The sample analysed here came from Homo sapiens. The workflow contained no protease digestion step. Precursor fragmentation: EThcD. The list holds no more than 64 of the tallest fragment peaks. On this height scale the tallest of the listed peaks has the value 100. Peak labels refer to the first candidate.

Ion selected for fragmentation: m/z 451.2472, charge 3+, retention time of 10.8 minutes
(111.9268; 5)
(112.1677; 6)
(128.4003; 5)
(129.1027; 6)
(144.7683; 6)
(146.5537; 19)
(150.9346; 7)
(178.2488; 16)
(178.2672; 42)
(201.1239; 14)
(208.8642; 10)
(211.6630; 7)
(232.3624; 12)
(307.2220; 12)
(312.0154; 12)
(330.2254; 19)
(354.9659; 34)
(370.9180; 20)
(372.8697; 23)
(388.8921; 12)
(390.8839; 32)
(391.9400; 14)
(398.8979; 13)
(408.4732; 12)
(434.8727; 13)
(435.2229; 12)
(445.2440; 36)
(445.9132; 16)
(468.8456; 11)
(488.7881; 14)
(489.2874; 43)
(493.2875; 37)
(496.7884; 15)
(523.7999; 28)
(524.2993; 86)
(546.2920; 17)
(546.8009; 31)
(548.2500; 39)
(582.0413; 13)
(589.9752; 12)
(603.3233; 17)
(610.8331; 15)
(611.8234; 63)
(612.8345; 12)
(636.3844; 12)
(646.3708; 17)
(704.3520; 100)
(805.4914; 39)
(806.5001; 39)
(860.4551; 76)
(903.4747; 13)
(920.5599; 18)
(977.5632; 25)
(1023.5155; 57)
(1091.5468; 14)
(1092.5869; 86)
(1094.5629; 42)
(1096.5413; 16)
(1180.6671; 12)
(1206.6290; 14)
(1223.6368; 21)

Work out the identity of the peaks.
y8++: 496.79
z3 +AKK: 330.23
z4 +Y: 493.29
z6 +RR: 805.49
z8++ +GN: 488.79
z9++ +D: 546.29
b10++: 603.32
c5: 548.25
c6 +R: 704.35
c7 +R: 860.46
c8 +Y: 1023.52
c9 +A: 1094.56
c10++ +K: 611.82
y1-H2O: 129.10
z6+H: 806.50
z8+H: 977.56
z9+H: 1092.59
z10+H: 1223.64
precursor-H2O+++: 445.24

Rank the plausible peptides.
1) IMDGNRRYAKK | very strong, 99%

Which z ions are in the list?
z3, z4, z6, z8 and z9.

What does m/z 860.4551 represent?
m/z 860.4551 is assigned as c7, that is, the first 7 residues (IMDGNRR), charge 1+.

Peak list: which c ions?
c5, c6, c7, c8, c9 and c10.